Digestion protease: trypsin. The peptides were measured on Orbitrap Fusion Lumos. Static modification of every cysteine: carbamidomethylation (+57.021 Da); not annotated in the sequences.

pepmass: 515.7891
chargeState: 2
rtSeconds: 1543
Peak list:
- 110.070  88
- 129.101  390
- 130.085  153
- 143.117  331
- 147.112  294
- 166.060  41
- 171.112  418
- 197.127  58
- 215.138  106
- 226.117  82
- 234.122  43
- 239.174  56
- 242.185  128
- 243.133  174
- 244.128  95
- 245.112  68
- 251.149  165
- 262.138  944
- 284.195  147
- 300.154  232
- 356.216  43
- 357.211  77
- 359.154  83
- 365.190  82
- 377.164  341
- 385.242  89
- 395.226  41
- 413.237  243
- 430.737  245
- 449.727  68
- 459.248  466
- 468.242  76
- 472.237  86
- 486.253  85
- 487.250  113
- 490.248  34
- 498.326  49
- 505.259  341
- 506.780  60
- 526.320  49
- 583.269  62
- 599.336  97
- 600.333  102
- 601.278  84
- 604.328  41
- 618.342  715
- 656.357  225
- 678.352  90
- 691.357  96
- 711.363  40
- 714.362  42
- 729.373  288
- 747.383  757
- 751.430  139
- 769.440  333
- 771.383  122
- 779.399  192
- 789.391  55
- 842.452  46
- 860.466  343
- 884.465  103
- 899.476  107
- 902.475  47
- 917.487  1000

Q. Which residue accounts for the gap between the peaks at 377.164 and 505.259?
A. That is a gap of 128.095, so it matches lysine (K) (residue mass 128.095).

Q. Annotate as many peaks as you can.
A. 147.11 y1, 262.14 y2, 377.16 y3, 505.26 y4, 618.34 y5, 747.38 y6, 860.47 y7, 430.74 y7²⁺, 917.49 y8, 459.25 y8²⁺, 171.11 b2, 284.20 b3, 413.24 b4, 526.32 b5, 769.44 b7, 884.47 b8, 129.10 y1-H2O, 130.09 y1-NH3, 244.13 y2-H2O, 245.11 y2-NH3, 359.15 y3-H2O, 487.25 y4-H2O, 600.33 y5-H2O, 729.37 y6-H2O, 365.19 y6-H2O²⁺, 842.45 y7-H2O, 899.48 y8-H2O, 395.23 b4-H2O, 751.43 b7-H2O, 143.12 a2, 385.24 a4, 498.33 a5, 506.78 precursor-H2O²⁺, 215.14 LE-CO internal, 242.19 LK internal, 243.13 LE internal, 300.15 GLE internal, 356.22 LEL internal, 357.21 LKD internal, 472.24 LKDD internal, 486.25 ELKD internal

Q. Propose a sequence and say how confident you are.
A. LGLELKDDK
Conf.: firm, 99%

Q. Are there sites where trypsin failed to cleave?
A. 1 missed: after K6.

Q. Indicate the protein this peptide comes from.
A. Candidate alpha-glucosidase Glycoside hydrolase family 97 (Fjoh_1400, A5FK37), residues 59 to 67.

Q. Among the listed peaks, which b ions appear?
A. b2, b3, b4, b5, b7 and b8.

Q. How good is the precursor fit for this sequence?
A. A theoretical m/z of 515.7926 puts the error at -6.8 ppm.